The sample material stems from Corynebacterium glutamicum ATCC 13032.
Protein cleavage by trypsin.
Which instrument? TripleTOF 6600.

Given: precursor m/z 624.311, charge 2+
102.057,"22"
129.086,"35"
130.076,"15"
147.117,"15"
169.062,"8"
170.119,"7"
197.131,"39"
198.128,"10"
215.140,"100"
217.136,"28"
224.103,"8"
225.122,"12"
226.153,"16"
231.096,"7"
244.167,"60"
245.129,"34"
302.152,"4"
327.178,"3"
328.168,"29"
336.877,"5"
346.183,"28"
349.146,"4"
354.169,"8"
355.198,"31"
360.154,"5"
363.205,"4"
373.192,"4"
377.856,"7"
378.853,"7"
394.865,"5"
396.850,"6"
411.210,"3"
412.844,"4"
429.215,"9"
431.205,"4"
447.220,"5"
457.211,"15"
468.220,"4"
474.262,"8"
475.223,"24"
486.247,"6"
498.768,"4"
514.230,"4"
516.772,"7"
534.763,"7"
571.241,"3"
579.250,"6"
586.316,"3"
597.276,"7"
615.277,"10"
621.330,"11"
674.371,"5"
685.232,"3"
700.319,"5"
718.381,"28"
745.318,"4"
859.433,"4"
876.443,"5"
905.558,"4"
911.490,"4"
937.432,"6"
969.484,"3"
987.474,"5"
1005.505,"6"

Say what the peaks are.
y1 (147.117) | y2 (244.167) | y4 (474.262) | y5 (621.330) | y6 (718.381) | y8 (876.443) | y9 (1005.505) | y3-H2O (355.198) | y8-NH3 (859.433) | y9-H2O (987.474) | b2-H2O (225.122) | b3-H2O (354.169) | a1 (102.057) | a2 (215.140) | internal-PFTE (475.223)

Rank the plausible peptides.
EIEGTPFTEPK
Estimated probability: 0.99

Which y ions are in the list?
y1, y2, y4, y5, y6, y8 and y9.

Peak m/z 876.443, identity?
At m/z 876.443: y8, corresponding to the last 8 residues (GTPFTEPK), charge 1+.

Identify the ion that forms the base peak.
The peak at m/z 215.140 belongs to a2, i.e. the first 2 residues (EI), charge 1+, minus CO.